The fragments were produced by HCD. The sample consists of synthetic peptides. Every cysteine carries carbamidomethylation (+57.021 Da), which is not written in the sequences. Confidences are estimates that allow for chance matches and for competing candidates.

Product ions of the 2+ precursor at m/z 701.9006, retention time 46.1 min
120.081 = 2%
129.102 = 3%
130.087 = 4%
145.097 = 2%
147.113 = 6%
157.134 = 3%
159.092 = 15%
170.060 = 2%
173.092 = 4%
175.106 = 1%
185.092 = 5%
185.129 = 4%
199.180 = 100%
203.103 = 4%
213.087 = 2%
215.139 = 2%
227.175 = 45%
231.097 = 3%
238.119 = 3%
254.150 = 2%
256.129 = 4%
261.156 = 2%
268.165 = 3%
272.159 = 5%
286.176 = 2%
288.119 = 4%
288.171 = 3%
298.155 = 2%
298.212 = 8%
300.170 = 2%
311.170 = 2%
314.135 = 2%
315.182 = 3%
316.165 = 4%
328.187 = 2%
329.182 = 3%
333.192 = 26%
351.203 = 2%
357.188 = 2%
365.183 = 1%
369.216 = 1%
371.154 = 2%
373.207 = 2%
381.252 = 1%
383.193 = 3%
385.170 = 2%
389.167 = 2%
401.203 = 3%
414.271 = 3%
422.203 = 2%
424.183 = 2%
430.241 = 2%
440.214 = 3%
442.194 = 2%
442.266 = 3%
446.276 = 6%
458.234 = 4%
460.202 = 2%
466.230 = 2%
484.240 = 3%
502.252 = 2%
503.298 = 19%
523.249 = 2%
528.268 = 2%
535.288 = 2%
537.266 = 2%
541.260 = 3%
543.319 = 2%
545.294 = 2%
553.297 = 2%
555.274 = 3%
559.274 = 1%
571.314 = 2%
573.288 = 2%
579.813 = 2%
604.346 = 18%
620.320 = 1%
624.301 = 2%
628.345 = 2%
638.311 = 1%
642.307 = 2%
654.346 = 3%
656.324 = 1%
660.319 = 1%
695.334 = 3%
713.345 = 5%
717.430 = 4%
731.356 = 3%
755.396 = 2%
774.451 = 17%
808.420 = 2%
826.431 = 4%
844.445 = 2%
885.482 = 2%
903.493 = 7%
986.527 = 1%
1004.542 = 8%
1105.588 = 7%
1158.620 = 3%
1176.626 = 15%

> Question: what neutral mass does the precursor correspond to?
Taking the proton mass 1.00728 off the m/z and then multiplying by 2 gives 1401.787 Da.

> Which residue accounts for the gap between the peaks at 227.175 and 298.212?
The two peaks differ by 71.037; this matches alanine (A), residue mass 71.037.

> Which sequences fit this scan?
1. IIATTEGLTGLWK	99%

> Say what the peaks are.
199.180 (a2), 227.175 (b2), 333.192 (y2), 503.298 (y4), 604.346 (y5), 774.451 (y7), 1176.626 (y11), 159.092 (W immonium), 298.212 (b3), 1004.542 (y9), 903.493 (y8), 1105.588 (y10), 147.113 (y1), 446.276 (y3), 185.092 (int(TT-H2O)), 272.159 (int(GLT)), 185.129 (int(IA)), 173.092 (int(AT)), 288.119 (int(TEG)), 316.165 (y2-NH3), 130.087 (y1-NH3), 717.430 (y6), 203.103 (int(TT)), 129.102 (y1-H2O), 231.097 (int(TE)), 268.165 (int(IAT-H2O)), 315.182 (y2-H2O), 157.134 (int(IA-CO)), 1158.620 (y11-H2O), 401.203 (int(TEGL)), 329.182 (int(GLTG)), 885.482 (y8-H2O), 254.150 (int(GLT-H2O)), 553.297 (y10++), 300.170 (int(LW)), 215.139 (int(LT)), 145.097 (int(AT-CO)), 389.167 (int(TTEG)), 213.087 (int(TE-H2O)), 286.176 (int(IAT)), 579.813 (y11-H2O++), 986.527 (y9-H2O), 381.252 (b4-H2O), 175.106 (int(TT-CO))

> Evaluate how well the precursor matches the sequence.
Since the calculated m/z is 701.9007, the error works out to -0.1 ppm.

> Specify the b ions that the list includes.
b2 and b3.

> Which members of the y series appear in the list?
y1, y2, y3, y4, y5, y6, y7, y8, y9, y10 and y11.

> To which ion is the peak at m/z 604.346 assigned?
You are looking at y5 at m/z 604.346, which corresponds to the last 5 residues (TGLWK), charge 1+.